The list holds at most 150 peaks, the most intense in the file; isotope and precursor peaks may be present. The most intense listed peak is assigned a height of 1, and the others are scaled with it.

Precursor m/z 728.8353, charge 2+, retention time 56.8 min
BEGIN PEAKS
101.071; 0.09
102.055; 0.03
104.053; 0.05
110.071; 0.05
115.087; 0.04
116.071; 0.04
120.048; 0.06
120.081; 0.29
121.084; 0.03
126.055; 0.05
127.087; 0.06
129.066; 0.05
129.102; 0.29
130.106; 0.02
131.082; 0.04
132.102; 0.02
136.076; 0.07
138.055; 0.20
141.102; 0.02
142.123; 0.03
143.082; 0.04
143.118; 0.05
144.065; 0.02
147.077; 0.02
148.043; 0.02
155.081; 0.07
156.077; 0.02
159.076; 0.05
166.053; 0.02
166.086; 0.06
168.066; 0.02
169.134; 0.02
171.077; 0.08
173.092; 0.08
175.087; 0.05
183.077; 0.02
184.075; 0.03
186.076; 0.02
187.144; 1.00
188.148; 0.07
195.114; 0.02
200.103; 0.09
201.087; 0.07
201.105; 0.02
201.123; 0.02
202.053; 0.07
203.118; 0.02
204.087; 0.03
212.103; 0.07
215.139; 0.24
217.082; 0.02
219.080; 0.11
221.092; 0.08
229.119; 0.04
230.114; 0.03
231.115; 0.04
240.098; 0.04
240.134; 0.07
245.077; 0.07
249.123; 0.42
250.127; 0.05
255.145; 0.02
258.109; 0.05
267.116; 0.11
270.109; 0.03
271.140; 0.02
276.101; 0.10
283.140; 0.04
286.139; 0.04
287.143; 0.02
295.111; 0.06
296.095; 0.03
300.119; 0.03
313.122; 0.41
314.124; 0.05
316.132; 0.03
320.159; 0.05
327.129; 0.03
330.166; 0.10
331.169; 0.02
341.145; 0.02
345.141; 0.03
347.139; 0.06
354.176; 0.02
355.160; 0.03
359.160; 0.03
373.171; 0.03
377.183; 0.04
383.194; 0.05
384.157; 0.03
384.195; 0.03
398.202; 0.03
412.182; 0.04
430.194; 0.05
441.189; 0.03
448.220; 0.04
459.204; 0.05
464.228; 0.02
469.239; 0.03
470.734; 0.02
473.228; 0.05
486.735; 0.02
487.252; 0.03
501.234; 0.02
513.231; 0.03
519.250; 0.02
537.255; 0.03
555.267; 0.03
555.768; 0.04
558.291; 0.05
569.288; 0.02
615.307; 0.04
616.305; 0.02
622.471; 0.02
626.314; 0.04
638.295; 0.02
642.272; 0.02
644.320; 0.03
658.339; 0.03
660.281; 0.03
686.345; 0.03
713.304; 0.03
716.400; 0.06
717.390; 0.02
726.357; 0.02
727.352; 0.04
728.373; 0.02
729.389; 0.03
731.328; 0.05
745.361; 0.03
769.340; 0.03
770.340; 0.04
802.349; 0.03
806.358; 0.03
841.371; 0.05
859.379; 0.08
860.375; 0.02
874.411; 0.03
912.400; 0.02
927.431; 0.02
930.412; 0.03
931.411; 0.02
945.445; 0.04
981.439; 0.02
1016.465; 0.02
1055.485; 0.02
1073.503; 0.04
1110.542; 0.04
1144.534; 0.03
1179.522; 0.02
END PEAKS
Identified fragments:
102.055 → imm. E
104.053 → imm. M
120.081 → imm. F
121.084 → imm. F+i
166.086 → y1
187.144 → a2
188.148 → a2+i
200.103 → int(AAG)
201.105 → int(AAG)+i
215.139 → b2
249.123 → y2-CH4SO
250.127 → y2-CH4SO+i
271.140 → int(AAGA)
276.101 → int(GAM[Oxidation])
295.111 → y2-H2O
313.122 → y2
314.124 → y2+i
320.159 → y3-CH4SO
330.166 → b3
331.169 → b3+i
347.139 → int(AGAM[Oxidation])
355.160 → int(DEK-H2O)
373.171 → int(DEK)
384.157 → y3
430.194 → int(DEKG)
441.189 → b4-H2O
448.220 → y5-CH4SO
459.204 → b4
464.228 → b9-H2O(2+)
473.228 → b9(2+)
519.250 → y6-CH4SO
537.255 → b11(2+)
569.288 → b5-H2O
626.314 → b6-H2O
644.320 → b6
745.361 → b7
806.358 → y9-CH4SO
874.411 → b8
927.431 → b9-H2O
945.445 → b9
981.439 → y10-NH3
1016.465 → b10
1055.485 → b11-H2O
1073.503 → b11
1144.534 → b12
Possible identities:
1) TIDEKGTEAAGAM[Oxidation]F, firm, 99%
Modified residues: oxidation on M13
Chemical formula: C61H97N15O24S
Calculated monoisotopic mass: 1455.6552 Da
Precursor mass error: +0.6 ppm
Bond coverage: 11 of 13
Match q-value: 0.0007
Source protein: Alpha-1-antitrypsin (SERPINA1, P01009)
Residues: 363-376
Species: Homo sapiens
Order not shown by the fragments: T1-I2, K5-G6

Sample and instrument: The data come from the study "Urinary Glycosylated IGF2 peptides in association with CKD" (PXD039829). Sample organism: Homo sapiens. Sample details: material: urine; method: CE-MS/MS, Orbitrap Velos, positive mode, HCD. The peptides were measured without protease digestion.